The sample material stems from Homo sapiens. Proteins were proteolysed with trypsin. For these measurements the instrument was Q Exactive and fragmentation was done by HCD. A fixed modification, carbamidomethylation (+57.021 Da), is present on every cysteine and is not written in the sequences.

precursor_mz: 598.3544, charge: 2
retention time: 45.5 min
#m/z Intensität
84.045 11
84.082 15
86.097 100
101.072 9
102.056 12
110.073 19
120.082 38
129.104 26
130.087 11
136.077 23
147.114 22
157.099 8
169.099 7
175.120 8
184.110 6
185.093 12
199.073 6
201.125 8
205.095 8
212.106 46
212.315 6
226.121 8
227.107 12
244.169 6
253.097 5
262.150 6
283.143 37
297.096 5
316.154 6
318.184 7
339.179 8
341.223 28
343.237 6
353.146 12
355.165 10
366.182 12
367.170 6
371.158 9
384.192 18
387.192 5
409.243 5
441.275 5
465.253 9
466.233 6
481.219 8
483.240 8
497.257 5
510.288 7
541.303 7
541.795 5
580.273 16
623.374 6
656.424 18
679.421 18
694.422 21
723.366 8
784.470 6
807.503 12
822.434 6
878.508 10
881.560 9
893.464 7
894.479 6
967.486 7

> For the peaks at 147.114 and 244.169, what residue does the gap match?
The separation is 97.055, consistent with proline (P) at residue mass 97.053.

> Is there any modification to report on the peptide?
No modification to report.

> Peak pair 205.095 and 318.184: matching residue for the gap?
The gap equals 113.089 and corresponds to leucine or isoleucine (L/I), which has a residue mass of 113.084.

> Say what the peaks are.
147.114 = y1, 244.169 = y2, 341.223 = y3, 679.421 = y6, 878.508 = y8, 205.095 = b2, 318.184 = b3, 129.104 = y1-H2O, 130.087 = y1-NH3, 84.045 = immonium Q-NH3, 84.082 = immonium K-NH3, 86.097 = immonium L/I, 101.072 = immonium Q, 120.082 = immonium F

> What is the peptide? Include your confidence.
FGIAQPQLPPK
Confidence in the match: 0.99

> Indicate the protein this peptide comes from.
GPI-anchor transamidase component PIGS (PIGS, Q96S52), residues 397 to 407.